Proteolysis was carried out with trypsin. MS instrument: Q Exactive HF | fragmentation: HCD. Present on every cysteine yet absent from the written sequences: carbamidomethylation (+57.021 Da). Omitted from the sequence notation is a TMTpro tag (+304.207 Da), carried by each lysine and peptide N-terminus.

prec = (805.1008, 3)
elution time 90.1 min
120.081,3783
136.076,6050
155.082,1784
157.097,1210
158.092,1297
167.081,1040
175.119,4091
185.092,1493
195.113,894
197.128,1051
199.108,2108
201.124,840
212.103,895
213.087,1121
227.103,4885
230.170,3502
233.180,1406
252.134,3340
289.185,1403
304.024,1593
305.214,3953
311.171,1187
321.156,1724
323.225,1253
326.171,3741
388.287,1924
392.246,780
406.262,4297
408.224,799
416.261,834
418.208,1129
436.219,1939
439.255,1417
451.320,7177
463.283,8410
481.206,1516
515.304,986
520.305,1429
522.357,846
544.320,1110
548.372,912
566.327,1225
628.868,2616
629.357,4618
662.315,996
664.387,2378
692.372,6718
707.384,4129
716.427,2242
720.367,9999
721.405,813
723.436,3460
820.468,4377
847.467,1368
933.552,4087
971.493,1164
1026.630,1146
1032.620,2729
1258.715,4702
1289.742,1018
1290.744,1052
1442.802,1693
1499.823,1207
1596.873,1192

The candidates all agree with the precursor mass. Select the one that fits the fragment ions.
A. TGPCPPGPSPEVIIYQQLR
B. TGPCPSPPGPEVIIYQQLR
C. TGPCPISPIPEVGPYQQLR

Candidate A, TGPCPPGPSPEVIIYQQLR. Matched fragment ions of the b and y series: 16 for A, 13 for B and 9 for C.

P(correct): 99%
Annotated peaks: 175.119 (y1), 416.261 (y3), 544.320 (y4), 707.384 (y5), 820.468 (y6), 933.552 (y7), 1032.620 (y8), 1258.715 (y10), 1442.802 (y12), 1499.823 (y13), 1596.873 (y14), 847.467 (y15(2+)), 406.262 (b1), 463.283 (b2), 720.367 (b4), 971.493 (b7), 158.092 (y1-NH3), 692.372 (a4), 155.082 (int(GP)), 157.097 (int(PS-CO)), 167.081 (int(PS-H2O)), 185.092 (int(PS)), 195.113 (int(PP)), 199.108 (int(PE-CO)), 227.103 (int(PE)), 252.134 (int(PPG)), 326.171 (int(PEV)), 436.219 (int(PPGPS)), 439.255 (int(PEVI)), 136.076 (Imm-Y), 305.214 (intact tag)